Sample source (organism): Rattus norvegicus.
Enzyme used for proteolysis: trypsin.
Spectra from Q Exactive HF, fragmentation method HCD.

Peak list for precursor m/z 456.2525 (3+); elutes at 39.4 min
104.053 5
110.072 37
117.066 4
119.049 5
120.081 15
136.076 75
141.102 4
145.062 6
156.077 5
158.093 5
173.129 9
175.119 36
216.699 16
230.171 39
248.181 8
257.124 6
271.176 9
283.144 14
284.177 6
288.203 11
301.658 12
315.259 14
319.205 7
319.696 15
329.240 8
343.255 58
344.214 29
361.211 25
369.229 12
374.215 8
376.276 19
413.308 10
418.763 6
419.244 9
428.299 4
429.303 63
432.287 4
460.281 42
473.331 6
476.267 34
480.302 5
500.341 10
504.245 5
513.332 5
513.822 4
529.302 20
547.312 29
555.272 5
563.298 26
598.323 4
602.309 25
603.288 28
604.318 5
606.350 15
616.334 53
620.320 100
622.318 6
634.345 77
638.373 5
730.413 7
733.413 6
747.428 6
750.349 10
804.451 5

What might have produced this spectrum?
(+229.16)-MVSSLGSGMIR (99%)

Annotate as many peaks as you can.
175.12 is y1 | 288.20 is y2 | 419.24 is y3 | 476.27 is y4 | 563.30 is y5 | 620.32 is y6 | 361.21 is b1 | 460.28 is b2 | 547.31 is b3 | 634.35 is b4 | 747.43 is b5 | 804.45 is b6 | 158.09 is y1-NH3 | 271.18 is y2-NH3 | 602.31 is y6-H2O | 603.29 is y6-NH3 | 301.66 is y6-H2O(2+) | 529.30 is b3-H2O | 616.33 is b4-H2O | 432.29 is a2 | 606.35 is a4 | 117.07 is internal-GS-CO | 145.06 is internal-GS | 104.05 is imm(M) | 230.17 is cleaved tag

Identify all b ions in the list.
b1, b2, b3, b4, b5 and b6.

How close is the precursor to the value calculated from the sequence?
Calculation gives m/z 456.2510, hence an error of +3.3 ppm.